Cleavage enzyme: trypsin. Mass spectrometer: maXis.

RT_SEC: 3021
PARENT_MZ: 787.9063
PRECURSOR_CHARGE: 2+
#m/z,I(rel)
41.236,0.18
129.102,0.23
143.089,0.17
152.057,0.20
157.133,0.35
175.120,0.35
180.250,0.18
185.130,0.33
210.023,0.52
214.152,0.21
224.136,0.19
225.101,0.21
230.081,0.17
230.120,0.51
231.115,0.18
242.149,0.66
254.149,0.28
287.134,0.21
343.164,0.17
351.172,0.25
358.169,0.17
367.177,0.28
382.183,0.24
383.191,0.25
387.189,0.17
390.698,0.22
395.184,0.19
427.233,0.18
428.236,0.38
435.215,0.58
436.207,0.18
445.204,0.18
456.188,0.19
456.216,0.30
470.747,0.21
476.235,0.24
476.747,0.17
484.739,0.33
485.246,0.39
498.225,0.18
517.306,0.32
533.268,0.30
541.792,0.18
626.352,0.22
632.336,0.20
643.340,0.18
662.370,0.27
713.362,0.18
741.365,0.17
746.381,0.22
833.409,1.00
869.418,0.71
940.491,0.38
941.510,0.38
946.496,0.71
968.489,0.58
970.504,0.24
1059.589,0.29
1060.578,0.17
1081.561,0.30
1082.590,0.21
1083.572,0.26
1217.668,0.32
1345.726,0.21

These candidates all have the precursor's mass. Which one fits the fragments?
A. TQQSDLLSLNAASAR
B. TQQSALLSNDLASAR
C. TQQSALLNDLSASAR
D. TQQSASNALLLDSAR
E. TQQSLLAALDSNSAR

B, i.e. TQQSALLSNDLASAR. Per candidate, the matched b and y ions number 5 for A, 11 for B, 8 for C, 6 for D and 6 for E.

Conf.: 99%
Annotated peaks: 175.120 [y1] | 287.134 [int QSA] | 343.164 [int NDL] | 358.169 [b3] | 387.189 [int DLAS] | 445.204 [b4] | 498.225 [b5-H2O] | 517.306 [y5] | 632.336 [y6] | 746.381 [y7] | 833.409 [y8] | 946.496 [y9] | 1059.589 [y10] | 1217.668 [y12] | 1345.726 [y13]